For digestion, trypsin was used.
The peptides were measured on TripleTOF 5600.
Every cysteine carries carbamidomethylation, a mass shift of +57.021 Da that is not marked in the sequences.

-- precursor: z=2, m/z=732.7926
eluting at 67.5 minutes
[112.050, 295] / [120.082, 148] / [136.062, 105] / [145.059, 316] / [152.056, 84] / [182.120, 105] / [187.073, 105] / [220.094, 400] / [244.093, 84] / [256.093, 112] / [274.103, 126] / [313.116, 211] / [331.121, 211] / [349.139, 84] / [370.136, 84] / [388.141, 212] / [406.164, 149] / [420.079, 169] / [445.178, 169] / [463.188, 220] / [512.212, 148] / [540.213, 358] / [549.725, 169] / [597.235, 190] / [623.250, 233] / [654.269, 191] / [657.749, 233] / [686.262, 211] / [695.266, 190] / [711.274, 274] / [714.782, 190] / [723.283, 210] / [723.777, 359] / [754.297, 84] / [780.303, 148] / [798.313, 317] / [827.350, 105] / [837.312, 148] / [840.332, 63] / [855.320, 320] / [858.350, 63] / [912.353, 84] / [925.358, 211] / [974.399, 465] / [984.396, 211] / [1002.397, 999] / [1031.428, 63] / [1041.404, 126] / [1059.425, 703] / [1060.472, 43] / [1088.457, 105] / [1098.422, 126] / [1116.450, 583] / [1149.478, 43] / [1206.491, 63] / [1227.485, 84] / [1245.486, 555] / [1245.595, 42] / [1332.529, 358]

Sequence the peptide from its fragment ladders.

Precursor: m/z 732.7926; charge: 2+; neutral mass: 1463.571 Da.

Start at 19.018 (water plus a proton) and follow the y series from the C-terminus:
y? 220.094: +201.076 = a gap that may be N + S (this step gives no order)
y? 349.139: +129.045 = E
y? 406.164: +57.025 = G
y? 754.297: +348.133 = an open gap
y? 925.358: +171.061 = a gap that may be G + N (this step gives no order)
Final y -> MH+: 539.22 = an open gap

Starting from a proton (1.007), the b series reads from the N-terminus:
b? 540.213: +539.206 = an open gap
b? 597.235: +57.022 = G
b? 654.269: +57.034 = G
b? 711.274: +57.005 = G
b? 798.313: +87.039 = S
b? 855.320: +57.007 = G
b? 1002.397: +147.077 = F
b? 1059.425: +57.028 = G
b? 1116.450: +57.025 = G
b? 1245.486: +129.036 = E
b? 1332.529: +87.043 = S
Remainder from the last b ion to MH+ minus water: 114.04 = possibly N, or G + G

Together the steps give (539.206 Da)GGGSGFGGES(114.04 Da), with each open stretch written as its mass.

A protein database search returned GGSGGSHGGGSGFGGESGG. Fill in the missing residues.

The gap of 539.206 is GGSGGSH, calculated 539.209.
The gap of 114.04 is GG, calculated 114.043.
The whole peptide comes to 1463.566 Da, against 1463.571 measured.

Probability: 99%
Peaks accounted for: 120.082 -> Imm-F, 187.073 -> int. GE, 220.094 -> y3, 244.093 -> int. GGE, 256.093 -> int. GES-H2O, 274.103 -> int. GES, 331.121 -> y4-H2O, 349.139 -> y4, 388.141 -> y5-H2O, 406.164 -> y5, 540.213 -> b7, 549.725 -> b15-H2O++, 597.235 -> b8, 623.250 -> b16++, 654.269 -> b9, 657.749 -> b17-H2O++, 686.262 -> b18-H2O++, 695.266 -> b18++, 711.274 -> b10, 723.777 -> prec-H2O++, 754.297 -> y9, 780.303 -> b11-H2O, 798.313 -> b11, 837.312 -> b12-H2O, 855.320 -> b12, 925.358 -> y12, 984.396 -> b13-H2O, 1002.397 -> b13, 1031.428 -> a14, 1041.404 -> b14-H2O, 1059.425 -> b14, 1088.457 -> a15, 1098.422 -> b15-H2O, 1116.450 -> b15, 1149.478 -> y14, 1206.491 -> y15, 1227.485 -> b16-H2O, 1245.486 -> b16, 1332.529 -> b17